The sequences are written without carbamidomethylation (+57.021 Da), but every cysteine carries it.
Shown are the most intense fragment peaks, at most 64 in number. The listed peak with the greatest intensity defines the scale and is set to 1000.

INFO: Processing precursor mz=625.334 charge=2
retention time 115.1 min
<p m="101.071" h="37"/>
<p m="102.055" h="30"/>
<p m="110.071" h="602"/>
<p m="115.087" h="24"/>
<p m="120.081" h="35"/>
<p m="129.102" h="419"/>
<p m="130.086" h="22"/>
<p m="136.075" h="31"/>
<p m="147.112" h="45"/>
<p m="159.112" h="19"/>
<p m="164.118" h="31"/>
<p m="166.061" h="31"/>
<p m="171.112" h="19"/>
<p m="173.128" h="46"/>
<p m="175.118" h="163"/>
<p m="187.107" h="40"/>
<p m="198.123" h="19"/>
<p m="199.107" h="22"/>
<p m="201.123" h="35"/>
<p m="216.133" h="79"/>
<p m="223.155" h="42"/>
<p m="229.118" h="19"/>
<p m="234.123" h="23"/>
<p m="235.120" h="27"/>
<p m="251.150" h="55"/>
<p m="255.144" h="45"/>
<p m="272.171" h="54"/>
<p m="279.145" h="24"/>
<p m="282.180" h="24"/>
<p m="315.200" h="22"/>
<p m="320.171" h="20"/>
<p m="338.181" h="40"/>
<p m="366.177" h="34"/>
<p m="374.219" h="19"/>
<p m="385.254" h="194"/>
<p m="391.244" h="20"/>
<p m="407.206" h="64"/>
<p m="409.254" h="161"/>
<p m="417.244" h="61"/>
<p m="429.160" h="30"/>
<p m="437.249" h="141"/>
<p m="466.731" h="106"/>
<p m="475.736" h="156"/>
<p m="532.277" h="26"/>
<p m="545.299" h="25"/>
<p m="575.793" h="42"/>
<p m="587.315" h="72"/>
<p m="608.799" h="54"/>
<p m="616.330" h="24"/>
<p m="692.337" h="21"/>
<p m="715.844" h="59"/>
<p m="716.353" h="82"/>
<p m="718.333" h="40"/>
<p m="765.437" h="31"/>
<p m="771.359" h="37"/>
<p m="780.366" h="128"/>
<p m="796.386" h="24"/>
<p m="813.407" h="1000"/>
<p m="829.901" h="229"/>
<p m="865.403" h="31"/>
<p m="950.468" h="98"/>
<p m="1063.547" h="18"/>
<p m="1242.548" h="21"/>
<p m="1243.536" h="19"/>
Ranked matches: {"VSIHPESDLPR": 0.99}
Mods: none | Molecular formula: C54H88N16O18 | Share of listed intensity explained: 67% | Backbone bonds with an ion: 9 of 10 | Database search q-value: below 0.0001 | From protein: Cell adhesion molecule 3 isoform X1 (cadm3, A0AC58H5F7) | Organism: Danio rerio | Stretches of unproven order: S7-D8
Labelled peaks: 102.055: imm E, 110.071: imm H, 159.112: a2, 173.128: SI-CO internal, 175.118: y1, 187.107: b2, 201.123: SI internal, 223.155: IH-CO internal, 229.118: DL internal, 235.120: HP internal, 251.150: IH internal, 255.144: y2-NH3, 272.171: y2, 282.180: b3-H2O, 320.171: SIH-H2O internal, 338.181: SIH internal, 385.254: y3, 407.206: y7^2+, 409.254: a4, 429.160: PESD internal, 437.249: b4, 466.731: y8-H2O^2+, 475.736: y8^2+, 532.277: y9^2+, 575.793: y10^2+, 587.315: y5, 716.353: y6, 796.386: y7-NH3, 813.407: y7, 865.403: b8, 950.468: y8, 1063.547: y9

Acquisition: This one is from Danio rerio. The sample: material: whole brain homogenate. The proteins underwent trypsin digestion. These spectra were measured on Q Exactive.